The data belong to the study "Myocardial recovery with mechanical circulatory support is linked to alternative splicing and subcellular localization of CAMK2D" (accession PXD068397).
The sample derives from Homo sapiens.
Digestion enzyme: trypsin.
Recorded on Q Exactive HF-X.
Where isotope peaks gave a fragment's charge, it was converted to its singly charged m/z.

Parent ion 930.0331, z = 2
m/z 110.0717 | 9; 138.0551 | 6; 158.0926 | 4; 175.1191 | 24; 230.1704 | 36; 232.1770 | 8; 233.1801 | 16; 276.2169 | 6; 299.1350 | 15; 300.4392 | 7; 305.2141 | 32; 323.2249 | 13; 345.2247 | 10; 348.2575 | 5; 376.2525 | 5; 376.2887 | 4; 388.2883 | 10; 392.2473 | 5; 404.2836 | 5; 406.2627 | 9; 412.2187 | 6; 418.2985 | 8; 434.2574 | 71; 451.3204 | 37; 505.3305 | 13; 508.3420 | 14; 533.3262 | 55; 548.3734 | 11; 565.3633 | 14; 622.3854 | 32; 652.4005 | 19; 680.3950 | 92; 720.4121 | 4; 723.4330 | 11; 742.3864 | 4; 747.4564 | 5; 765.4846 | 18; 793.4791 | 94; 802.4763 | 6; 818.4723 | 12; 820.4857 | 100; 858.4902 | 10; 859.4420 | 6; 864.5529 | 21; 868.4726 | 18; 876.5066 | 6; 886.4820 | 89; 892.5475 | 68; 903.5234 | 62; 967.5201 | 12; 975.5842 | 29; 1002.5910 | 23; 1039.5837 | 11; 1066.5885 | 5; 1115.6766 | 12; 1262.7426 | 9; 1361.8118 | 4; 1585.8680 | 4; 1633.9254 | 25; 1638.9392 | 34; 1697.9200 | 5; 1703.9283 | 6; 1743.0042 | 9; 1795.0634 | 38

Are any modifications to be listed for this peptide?
Yes, it carries a TMTpro tag on the N-terminus, oxidation on M6 and a TMTpro tag on K12.

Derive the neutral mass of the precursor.
Mass (neutral) 1858.052 Da, computed as (m/z − 1.00728) × 2.

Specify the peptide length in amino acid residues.
12 residues long.

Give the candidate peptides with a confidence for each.
(tmtpro)-EVFLVM(ox)PTGGGK(tmtpro)
Certainty: firm, 99%

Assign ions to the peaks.
tag ion at 305.21; a1 at 406.26; b1 at 434.26; y1 at 451.32; a2 at 505.33; y2 at 508.34; b2 at 533.33; y3 at 565.36; y4 at 622.39; a3 at 652.40; b3 at 680.40; y5 at 723.43; a4 at 765.48; b4 at 793.48; y6-H2O at 802.48; y6 at 820.49; a5 at 864.55; b5 at 892.55; y7-CH4SO at 903.52; y7 at 967.52; b6-CH4SO at 975.58; y8-CH4SO at 1002.59; b6 at 1039.58; y8 at 1066.59; y9-CH4SO at 1115.68; y10-CH4SO at 1262.74; y11-CH4SO at 1361.81

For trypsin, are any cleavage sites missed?
None present.

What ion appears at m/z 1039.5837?
The peak at m/z 1039.5837 is assigned to b6, which represents the first 6 residues (EVFLVM), charge 1+.